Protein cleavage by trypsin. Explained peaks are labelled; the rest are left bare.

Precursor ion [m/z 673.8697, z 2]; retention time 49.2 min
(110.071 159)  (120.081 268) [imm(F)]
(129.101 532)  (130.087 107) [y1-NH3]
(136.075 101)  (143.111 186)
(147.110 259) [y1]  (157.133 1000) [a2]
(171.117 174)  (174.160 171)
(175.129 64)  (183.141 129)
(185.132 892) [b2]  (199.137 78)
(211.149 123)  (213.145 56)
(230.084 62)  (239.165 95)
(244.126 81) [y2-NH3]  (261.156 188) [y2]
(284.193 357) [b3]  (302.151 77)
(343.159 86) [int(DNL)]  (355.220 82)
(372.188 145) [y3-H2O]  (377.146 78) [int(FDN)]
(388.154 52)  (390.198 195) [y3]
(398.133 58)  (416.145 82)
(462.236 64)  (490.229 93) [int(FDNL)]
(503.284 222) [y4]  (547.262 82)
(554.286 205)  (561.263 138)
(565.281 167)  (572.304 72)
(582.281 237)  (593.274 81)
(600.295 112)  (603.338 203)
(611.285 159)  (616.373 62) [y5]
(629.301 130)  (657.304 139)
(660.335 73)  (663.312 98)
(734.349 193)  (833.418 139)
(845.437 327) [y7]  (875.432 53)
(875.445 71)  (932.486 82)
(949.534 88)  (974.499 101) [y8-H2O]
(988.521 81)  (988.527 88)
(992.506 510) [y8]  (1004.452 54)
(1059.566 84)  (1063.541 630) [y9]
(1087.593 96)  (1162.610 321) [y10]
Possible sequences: {"AIVAFDNLIENK": "99%"}
Precursor mass error: +0.5 ppm; Explained intensity: 53%; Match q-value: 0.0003; Measured neutral mass: 1345.725 Da; Residues whose order the peaks leave open: A1-I2, D6-N7